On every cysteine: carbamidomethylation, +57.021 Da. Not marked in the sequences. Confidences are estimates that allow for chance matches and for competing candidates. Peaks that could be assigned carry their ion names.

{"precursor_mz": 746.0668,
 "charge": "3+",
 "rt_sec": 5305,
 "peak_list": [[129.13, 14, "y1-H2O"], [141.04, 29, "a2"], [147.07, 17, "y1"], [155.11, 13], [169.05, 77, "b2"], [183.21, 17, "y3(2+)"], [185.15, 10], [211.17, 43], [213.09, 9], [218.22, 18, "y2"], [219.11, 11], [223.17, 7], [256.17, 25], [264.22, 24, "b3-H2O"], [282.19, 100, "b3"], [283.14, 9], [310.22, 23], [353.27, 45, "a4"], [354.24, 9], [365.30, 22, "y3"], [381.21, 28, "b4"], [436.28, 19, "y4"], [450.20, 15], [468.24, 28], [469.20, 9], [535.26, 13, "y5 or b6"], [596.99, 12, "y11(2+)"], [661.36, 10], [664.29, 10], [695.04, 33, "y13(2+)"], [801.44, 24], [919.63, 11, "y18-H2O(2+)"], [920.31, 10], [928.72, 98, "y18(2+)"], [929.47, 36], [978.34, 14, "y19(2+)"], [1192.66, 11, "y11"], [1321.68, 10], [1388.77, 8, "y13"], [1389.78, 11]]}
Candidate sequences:
1) APLVPGTPDPVKDADEVVAFAK 0.99
Formula: C102H162N24O32; Species: Mycolicibacterium smegmatis

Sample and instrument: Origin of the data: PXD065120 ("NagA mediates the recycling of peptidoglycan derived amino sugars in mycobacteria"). The sample analysed here came from Mycolicibacterium smegmatis. Sample conditions: material: whole cells; medium: Middlebrook 7H9; time: mid-exponential phase (OD600 0.8); genotype: wild type. Digestion of the proteins employed trypsin. Instrument = Orbitrap Fusion. Fragment tolerance: 0.5 m/z.